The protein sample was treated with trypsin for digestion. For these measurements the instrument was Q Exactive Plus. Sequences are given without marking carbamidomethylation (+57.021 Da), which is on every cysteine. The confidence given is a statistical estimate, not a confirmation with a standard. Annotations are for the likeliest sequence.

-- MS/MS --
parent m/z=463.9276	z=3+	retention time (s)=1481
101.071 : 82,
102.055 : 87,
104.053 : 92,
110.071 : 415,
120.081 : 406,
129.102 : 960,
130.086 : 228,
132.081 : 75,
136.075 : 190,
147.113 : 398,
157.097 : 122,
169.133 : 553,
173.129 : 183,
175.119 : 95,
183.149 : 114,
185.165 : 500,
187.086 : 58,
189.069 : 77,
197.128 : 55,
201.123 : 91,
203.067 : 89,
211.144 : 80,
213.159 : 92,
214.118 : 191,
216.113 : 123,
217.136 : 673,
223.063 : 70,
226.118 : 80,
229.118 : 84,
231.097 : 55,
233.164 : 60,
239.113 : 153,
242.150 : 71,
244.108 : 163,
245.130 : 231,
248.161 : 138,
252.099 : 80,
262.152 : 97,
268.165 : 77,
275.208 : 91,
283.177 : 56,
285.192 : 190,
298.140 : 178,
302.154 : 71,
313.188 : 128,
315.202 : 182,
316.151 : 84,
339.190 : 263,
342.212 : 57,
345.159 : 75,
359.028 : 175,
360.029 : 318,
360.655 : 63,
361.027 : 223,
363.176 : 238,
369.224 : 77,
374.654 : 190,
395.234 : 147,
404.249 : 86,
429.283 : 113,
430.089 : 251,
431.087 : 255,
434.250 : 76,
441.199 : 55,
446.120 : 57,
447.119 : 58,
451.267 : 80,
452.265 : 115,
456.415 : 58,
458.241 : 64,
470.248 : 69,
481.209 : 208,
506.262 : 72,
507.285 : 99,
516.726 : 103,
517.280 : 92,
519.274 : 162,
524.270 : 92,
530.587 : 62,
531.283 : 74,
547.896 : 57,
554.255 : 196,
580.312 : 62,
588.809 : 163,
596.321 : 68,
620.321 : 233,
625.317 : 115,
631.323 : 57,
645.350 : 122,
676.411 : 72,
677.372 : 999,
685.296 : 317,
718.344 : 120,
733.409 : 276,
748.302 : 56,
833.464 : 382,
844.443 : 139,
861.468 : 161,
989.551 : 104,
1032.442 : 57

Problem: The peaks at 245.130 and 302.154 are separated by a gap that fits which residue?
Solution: The two peaks differ by 57.024; this matches glycine (G), residue mass 57.021.

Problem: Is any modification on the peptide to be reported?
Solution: The answer is no.

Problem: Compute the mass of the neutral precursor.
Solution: 1388.761 Da, calculated as (m/z − 1.00728) × 3.

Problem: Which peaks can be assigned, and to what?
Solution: 147.113: y1+ +K, 315.202: y3+ +PA, 452.265: y4+ +H, 580.312: y5+ +Q, 677.372: y6+ +P, 339.190: y6++, 833.464: y8+ +GV, 989.551: y10+ +GV, 245.130: b2+ +IM, 302.154: b3+ +G, 458.241: b5+ +VG, 129.102: y1-H2O+, 130.086: y1-NH3+, 201.123: y2-NH3+, 434.250: y4-H2O+, 596.321: b7-H2O+, 217.136: a2+, 214.118: int(GVG), 313.188: int(GVGV), 345.159: int(MGVG), 363.176: int(PQH), 101.071: Imm-Q, 104.053: Imm-M, 110.071: Imm-H

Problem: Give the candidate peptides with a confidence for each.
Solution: IMGVGVGVPQHPAK - firm, 99%

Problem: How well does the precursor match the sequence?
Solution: The theoretical value, m/z 463.9272, yields a relative error of +0.8 ppm.

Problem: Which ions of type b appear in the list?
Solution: b2, b3 and b5.

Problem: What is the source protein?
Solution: Ribose-phosphate pyrophosphokinase N-terminal domain-containing protein (NEZAVI_LOCUS2136, A0A9P0E3I2), residues 224 to 237.

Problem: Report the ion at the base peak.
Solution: Assignment for m/z 677.372: y6+, i.e. the last 6 residues (PQHPAK), charge 1+.